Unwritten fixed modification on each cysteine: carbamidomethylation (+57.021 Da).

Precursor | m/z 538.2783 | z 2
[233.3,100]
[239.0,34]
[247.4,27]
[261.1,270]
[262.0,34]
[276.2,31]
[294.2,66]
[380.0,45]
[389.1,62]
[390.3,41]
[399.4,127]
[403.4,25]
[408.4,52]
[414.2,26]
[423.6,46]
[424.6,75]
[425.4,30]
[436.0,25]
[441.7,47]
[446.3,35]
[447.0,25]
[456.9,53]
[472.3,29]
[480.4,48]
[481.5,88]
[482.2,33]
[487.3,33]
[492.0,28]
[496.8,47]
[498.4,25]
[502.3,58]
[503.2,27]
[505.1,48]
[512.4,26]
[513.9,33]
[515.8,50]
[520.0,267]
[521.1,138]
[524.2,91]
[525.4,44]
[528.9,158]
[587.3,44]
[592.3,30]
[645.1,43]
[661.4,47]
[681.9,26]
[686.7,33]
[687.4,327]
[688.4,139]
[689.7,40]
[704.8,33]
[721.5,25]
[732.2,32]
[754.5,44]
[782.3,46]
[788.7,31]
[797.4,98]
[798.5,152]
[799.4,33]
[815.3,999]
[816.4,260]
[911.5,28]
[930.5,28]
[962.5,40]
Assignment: LFQYTEFK
Reliability: confident
Modified residues: none | Formula: C53H74N10O14 | Theoretical neutral mass: 1074.5386 Da | Mass error: +3.2 ppm | Intensity explained: 50% | Backbone bonds with an ion: 5 of 7 | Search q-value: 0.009 | Protein match: threonine--tRNA ligase (Tb05.28F8.150, Q57W54) | Protein's organism: Trypanosoma brucei
Annotated peaks: 294.2 y2, 524.2 y4, 687.4 y5, 815.3 y6, 481.5 y7 2+, 261.1 b2, 389.1 b3, 782.3 b6, 797.4 y6-H2O, 399.4 y6-H2O 2+, 688.4 y5 isotope, 816.4 y6 isotope

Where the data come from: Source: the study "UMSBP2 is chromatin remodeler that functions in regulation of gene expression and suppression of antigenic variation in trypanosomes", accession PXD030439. The material is from Trypanosoma brucei. The study examines whether the Trypanosoma brucei zinc-finger protein UMSBP2 acts as a chromatin remodeler. Proteins binding UMSBP2 were captured from cell lysate on an affinity column carrying UMSBP2, eluted with high salt, separated by SDS-PAGE, and gel bands were identified by LC-MS/MS. Experimental condition: material: cell lysate; treatment: affinity pull-down with TbUMSBP2 bait; extract: high-salt eluate, SDS-PAGE gel band, tryptic digest. Protease: trypsin. The measurements used LTQ Orbitrap as the mass spectrometer and CID for fragmentation. Fragment m/z values are accurate only to about 0.5.